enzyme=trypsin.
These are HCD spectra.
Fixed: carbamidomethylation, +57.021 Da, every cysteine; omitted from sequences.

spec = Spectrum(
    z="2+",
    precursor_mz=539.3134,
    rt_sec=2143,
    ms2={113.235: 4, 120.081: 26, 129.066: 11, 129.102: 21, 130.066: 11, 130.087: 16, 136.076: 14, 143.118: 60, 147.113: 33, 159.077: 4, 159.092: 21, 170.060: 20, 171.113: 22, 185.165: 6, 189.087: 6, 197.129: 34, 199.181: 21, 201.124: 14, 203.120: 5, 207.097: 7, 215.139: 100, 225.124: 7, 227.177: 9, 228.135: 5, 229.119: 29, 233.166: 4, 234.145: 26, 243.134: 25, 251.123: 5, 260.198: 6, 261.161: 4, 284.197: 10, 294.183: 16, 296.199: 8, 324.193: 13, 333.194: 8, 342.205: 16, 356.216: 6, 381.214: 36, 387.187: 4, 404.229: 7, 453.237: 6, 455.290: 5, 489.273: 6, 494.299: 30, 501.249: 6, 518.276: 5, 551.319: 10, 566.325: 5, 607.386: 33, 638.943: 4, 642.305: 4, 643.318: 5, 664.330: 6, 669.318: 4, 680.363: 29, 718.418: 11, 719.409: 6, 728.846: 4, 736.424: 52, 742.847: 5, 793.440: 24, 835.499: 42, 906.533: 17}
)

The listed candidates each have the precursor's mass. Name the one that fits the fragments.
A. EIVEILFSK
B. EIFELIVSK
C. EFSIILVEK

Choice A (EIVEILFSK).

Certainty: confident, 99%
Annotated peaks:
ion	m/z
F immonium	120.081
y1-H2O	129.102
y1-NH3	130.087
y1	147.113
int. IL-CO	199.181
int. VE-CO	201.124
a2	215.139
b2-H2O	225.124
int. IL	227.177
int. VE	229.119
int. LF-CO	233.166
y2	234.145
b2	243.134
int. LF	261.161
b3-H2O	324.193
b3	342.205
int. EIL	356.216
y3	381.214
b4-H2O	453.237
int. IVEI	455.290
y4	494.299
b5-H2O	566.325
y5	607.386
y6-H2O	718.418
y6	736.424
y7	835.499